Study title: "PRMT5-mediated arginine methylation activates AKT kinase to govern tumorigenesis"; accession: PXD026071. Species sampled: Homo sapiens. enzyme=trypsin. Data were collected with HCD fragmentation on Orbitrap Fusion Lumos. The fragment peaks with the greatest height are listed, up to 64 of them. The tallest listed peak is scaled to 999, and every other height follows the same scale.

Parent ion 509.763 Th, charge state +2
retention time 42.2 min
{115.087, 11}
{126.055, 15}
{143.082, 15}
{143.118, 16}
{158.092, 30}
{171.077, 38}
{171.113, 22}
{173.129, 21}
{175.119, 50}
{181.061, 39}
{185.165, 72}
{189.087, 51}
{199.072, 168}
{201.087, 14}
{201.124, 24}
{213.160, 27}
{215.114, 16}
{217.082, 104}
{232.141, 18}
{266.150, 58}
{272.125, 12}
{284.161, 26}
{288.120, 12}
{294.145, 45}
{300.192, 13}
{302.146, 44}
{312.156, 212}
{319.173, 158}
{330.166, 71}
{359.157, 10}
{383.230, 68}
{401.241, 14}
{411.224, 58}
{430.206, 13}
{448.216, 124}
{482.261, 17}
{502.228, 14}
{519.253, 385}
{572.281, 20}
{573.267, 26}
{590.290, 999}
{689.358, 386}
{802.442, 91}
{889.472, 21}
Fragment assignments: y1 +R 175.119 | y2 +G 232.141 | y3 +S 319.173 | y4 +E 448.216 | y5 +A 519.253 | y6 +A 590.290 | y7 +V 689.358 | y8 +L 802.442 | y9 +S 889.472 | b2 +ES 217.082 | b3 +L 330.166 | y1-17 158.092 | y2-17 215.114 | y3-17 302.146 | y4-18 430.206 | y5-17 502.228 | y6-18 572.281 | y6-17 573.267 | b2-18 199.072 | b3-18 312.156 | b4-18 411.224 | b5-18 482.261 | a2 189.087 | int(AA-28) 115.087 | int(AA) 143.082 | int(VA-28) 143.118 | int(VA) 171.113 | int(SL-28) 173.129 | int(LV-28) 185.165 | int(AE) 201.087 | int(SL) 201.124 | int(LV) 213.160 | int(AAE) 272.125 | int(AES) 288.120 | int(SLV) 300.192 | int(AAES) 359.157
Match: ESLVAAESGR, probability 99%
Molecular formula: C41H71N13O17
Bond coverage: 9 of 9
Protein: GATOR2 complex protein WDR24 (WDR24, Q96S15)
Protein positions: 357-366
Species: Homo sapiens
Order taken from the database: none